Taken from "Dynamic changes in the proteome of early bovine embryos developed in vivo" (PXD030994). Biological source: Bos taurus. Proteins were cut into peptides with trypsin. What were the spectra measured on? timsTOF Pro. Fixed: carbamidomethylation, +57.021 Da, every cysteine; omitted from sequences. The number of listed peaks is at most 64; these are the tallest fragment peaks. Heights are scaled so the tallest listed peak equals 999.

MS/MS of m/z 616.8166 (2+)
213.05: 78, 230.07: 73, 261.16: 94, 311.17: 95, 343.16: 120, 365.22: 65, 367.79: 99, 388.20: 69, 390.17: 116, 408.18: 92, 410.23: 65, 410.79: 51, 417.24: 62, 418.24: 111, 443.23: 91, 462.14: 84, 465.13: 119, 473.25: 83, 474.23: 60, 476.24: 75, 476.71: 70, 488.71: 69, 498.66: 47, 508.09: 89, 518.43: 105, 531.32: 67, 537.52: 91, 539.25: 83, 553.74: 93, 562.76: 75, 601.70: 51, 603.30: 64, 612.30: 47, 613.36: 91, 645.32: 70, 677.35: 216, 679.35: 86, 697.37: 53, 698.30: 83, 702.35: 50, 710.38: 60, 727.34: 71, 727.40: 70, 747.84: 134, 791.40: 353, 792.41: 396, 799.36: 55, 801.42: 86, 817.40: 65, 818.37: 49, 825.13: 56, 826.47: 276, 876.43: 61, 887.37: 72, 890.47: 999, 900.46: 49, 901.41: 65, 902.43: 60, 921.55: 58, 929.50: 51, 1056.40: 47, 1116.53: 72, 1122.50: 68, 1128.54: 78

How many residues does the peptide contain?
Its length is 11 residues.

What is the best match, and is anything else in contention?
NDIVNM(ox)LVGNK
Certainty: high, 99%

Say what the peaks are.
213.05: b2-NH3, 230.07: b2, 261.16: y2, 343.16: b3, 417.24: y4, 474.23: internal-IVNM(ox), 539.25: b5-NH3, 613.36: y6-CH4SO, 677.35: y6, 727.40: y7-CH4SO, 791.40: y7, 799.36: b7-NH3, 826.47: y8-CH4SO, 890.47: y8

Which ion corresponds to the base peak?
The signal at m/z 890.47 is annotated y8: the last 8 residues (VNMLVGNK), charge 1+.

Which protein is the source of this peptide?
Ras-related protein Rab-18 (RAB18, Q0IIG8), residues 113 to 123; number of other genes with the same peptide: 1.